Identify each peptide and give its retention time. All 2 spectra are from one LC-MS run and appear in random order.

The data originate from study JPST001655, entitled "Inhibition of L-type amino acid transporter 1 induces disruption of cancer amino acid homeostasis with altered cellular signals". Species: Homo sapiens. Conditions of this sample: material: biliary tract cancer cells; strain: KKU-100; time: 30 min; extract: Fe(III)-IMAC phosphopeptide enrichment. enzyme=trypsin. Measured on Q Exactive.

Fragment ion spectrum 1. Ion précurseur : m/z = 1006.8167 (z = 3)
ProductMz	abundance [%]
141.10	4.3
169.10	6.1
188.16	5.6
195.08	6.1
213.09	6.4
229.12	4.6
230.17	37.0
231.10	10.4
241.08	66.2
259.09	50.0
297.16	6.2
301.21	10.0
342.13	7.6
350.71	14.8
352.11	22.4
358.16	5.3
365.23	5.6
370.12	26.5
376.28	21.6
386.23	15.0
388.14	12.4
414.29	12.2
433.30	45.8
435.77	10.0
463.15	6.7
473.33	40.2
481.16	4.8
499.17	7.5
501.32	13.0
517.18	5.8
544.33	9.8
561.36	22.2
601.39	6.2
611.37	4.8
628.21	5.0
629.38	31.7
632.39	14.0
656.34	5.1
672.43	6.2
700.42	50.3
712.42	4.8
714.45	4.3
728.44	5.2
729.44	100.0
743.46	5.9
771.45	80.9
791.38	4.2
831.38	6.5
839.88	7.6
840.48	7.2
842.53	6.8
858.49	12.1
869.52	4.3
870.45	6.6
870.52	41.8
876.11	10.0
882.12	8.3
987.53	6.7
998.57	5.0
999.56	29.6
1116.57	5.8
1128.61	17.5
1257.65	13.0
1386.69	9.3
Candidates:
1. (tmt)-ALSQAAVEEEEEEEEEEEPAQGK(tmt) (99%)
Ion assignments: PA-CO internal = 141.10; PA internal = 169.10; VE internal = 229.12; tag ion = 230.17; EE-CO internal = 231.10; EE-H2O internal = 241.08; EE internal = 259.09; PAQ internal = 297.16; b1 = 301.21; VEE internal = 358.16; y5++ = 365.23; EEE-H2O internal = 370.12; y1 = 376.28; EEE internal = 388.14; b2 = 414.29; y2 = 433.30; a3 = 473.33; b3 = 501.32; EEEE internal = 517.18; y3-NH3 = 544.33; y3 = 561.36; a4 = 601.39; b4-H2O = 611.37; b4 = 629.38; y4 = 632.39; a5 = 672.43; b5 = 700.42; y5-NH3 = 712.42; y5 = 729.44; a6 = 743.46; b6 = 771.45; y6-H2O = 840.48; a7 = 842.53; y6 = 858.49; b7 = 870.52; y7 = 987.53; b8 = 999.56; y8 = 1116.57; b9 = 1128.61; b10 = 1257.65; b11 = 1386.69
Retention time: 66.1 min

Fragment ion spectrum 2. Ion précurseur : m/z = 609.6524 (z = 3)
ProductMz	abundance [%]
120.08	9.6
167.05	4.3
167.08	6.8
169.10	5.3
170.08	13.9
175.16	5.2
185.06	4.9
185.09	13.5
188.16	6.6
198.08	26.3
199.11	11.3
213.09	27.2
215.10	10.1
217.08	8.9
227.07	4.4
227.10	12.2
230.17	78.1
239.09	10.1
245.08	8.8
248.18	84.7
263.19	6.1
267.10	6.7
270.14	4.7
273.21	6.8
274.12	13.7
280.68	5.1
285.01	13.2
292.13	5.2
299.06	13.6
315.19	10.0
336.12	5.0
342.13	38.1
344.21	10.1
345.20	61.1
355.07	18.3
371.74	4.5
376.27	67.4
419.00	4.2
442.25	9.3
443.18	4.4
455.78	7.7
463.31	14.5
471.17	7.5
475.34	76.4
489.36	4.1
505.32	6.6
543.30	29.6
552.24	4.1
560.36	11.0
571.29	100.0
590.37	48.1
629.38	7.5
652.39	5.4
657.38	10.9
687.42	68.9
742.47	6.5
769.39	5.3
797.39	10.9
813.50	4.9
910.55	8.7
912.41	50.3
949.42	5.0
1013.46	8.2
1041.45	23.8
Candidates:
1. (tmt)-DPEPEDEVPDVK(tmt) (99%)
Ion assignments: PD-CO internal = 185.09; PE-CO internal = 199.11; PD internal = 213.09; DV internal = 215.10; ED-CO internal = 217.08; ED-H2O internal = 227.07; PE internal = 227.10; tag ion = 230.17; ED internal = 245.08; PED internal = 342.13; y4++ = 344.21; b1 = 345.20; y1 = 376.27; b2 = 442.25; EPED internal = 471.17; y2 = 475.34; a3 = 543.30; b3 = 571.29; y3 = 590.37; y4 = 687.42; a5 = 769.39; b5 = 797.39; b6 = 912.41; a7 = 1013.46; b7 = 1041.45
Retention time: 59.6 min